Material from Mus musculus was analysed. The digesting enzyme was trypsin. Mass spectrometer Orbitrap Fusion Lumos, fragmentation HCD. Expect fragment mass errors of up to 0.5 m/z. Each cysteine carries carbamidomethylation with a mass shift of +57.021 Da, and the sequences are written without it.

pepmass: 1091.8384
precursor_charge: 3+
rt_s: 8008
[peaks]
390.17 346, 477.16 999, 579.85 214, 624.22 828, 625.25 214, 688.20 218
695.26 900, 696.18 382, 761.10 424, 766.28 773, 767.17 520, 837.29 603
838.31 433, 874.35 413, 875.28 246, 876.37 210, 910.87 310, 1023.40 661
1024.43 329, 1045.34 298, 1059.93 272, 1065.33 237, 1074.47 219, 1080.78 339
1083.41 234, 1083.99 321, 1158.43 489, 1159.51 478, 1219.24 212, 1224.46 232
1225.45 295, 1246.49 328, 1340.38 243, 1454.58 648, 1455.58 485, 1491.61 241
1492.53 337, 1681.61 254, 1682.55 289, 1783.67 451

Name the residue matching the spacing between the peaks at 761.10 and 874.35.
The spacing comes out at 113.25. That corresponds to leucine or isoleucine (L/I), residue mass 113.08.

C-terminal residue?
Arginine (R).

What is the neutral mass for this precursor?
3272.493 Da, from (m/z − 1.00728) × 3.

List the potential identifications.
HTQSSGYLGNLSM[Oxidation]VTNLDDSNWAAAFSSQR (0.99)

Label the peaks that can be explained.
ion	m/z
y3	390.17
y4	477.16
y5	624.22
y6	695.26
y7	766.28
y8	837.29
y9	1023.40
y11	1224.46
y13	1454.58
y15	1681.61
b7	761.10
b8	874.35
b10	1045.34
b11	1158.43
b11++	579.85
b14	1491.61
b17++	910.87
b22++	1219.24
b20-H2O++	1059.93
y5 isotope	625.25
y6 isotope	696.18
b8 isotope	875.28
y9 isotope	1024.43
y13 isotope	1455.58
y15 isotope	1682.55

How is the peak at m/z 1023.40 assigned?
The peak at m/z 1023.40 is the ion y9, which here means the last 9 residues (WAAAFSSQR), charge 1+.

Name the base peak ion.
The ion y4 accounts for m/z 477.16: the last 4 residues (SSQR), charge 1+.

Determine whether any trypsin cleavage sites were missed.
None.

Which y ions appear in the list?
y3, y4, y5, y6, y7, y8, y9, y11, y13 and y15.